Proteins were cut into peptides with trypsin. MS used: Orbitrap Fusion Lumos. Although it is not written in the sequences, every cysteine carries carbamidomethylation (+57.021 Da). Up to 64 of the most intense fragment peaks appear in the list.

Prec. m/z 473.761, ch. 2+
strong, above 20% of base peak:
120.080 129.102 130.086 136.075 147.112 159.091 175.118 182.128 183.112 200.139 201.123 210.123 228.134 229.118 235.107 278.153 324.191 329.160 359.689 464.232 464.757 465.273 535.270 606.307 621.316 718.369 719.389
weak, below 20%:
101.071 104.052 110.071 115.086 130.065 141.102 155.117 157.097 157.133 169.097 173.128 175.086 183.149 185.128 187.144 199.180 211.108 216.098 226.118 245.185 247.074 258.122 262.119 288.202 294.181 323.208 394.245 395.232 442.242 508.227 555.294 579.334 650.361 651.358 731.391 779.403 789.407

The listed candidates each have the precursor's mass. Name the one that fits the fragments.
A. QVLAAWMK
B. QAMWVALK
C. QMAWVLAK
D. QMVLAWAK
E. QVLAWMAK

A fits best.

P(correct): 0.99
Ion assignments:
147.112: y1
278.153: y2
464.232: y3
535.270: y4
606.307: y5
719.389: y6
228.134: b2
129.102: y1-H2O
130.086: y1-NH3
210.123: b2-H2O
211.108: b2-NH3
323.208: b3-H2O
324.191: b3-NH3
394.245: b4-H2O
395.232: b4-NH3
651.358: b6-H2O
101.071: a1
200.139: a2
464.757: precursor-H2O 2+
157.133: LA-CO internal
185.128: LA internal
258.122: AW internal
329.160: AAW internal
442.242: LAAW internal
104.052: immonium M
159.091: immonium W